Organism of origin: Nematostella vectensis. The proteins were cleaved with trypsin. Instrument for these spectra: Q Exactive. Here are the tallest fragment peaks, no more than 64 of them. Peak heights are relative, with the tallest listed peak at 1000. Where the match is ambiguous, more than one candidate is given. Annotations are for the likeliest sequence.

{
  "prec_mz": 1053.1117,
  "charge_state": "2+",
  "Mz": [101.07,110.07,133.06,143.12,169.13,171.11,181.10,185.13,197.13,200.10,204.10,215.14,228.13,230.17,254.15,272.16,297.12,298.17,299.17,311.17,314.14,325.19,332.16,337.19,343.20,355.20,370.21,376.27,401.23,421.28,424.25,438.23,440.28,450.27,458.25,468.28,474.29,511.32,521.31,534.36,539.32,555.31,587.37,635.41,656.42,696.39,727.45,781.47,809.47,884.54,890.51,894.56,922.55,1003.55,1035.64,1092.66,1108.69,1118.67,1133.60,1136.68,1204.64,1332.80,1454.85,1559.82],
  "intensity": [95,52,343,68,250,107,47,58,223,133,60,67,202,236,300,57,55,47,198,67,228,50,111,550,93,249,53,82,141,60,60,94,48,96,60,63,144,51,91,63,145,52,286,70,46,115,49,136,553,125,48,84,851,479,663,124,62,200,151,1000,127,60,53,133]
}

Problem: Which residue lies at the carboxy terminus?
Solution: It is asparagine (N).

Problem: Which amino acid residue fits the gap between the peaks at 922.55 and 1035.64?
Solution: A residue mass of 113.08, that of leucine or isoleucine (L/I), matches the observed gap of 113.09.

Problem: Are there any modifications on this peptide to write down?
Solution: Yep: a TMT 6/10/11-plex tag on the N-terminus.

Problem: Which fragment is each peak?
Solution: y1 +N at 133.06 | y2 +A at 204.10 | y3 +Q at 332.16 | b2 +(tmt)-GN at 401.23 | b5 +TPP at 696.39 | b6 +L at 809.47 | b7 +L at 922.55 | b8 +L at 1035.64 | b9 +T at 1136.68 | b11 +PV at 1332.80 | y3-18 at 314.14 | b9-18 at 1118.67 | a3 at 474.29 | a6 at 781.47 | a7 at 894.56 | a9 at 1108.69 | int. PVG at 254.15 | int. GTI at 272.16 | int. TPV at 298.17 | int. AVQ at 299.17 | int. GTIA at 343.20 | int. TPVG at 355.20 | int. AVQA at 370.21 | int. PPLL at 421.28 | int. PVGTI at 468.28 | int. PPLLL at 534.36 | int. PVGTIA at 539.32 | int. PPLLLT at 635.41 | Imm-Q at 101.07 | tag ion at 230.17

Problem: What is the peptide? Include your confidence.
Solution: (tmt)-GNTPPLLLTPVGTIAVQAN (0.99)

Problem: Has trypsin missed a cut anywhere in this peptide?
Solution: Zero missed sites.

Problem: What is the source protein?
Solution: Dystroglycan 1 (NEMVEDRAFT_v1g244701, A7SEJ5), residues 1200 to 1218 (not unique: other genes encoding it, 1).

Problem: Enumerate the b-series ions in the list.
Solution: b2, b5, b6, b7, b8, b9 and b11.

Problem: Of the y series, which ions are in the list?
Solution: y1, y2 and y3.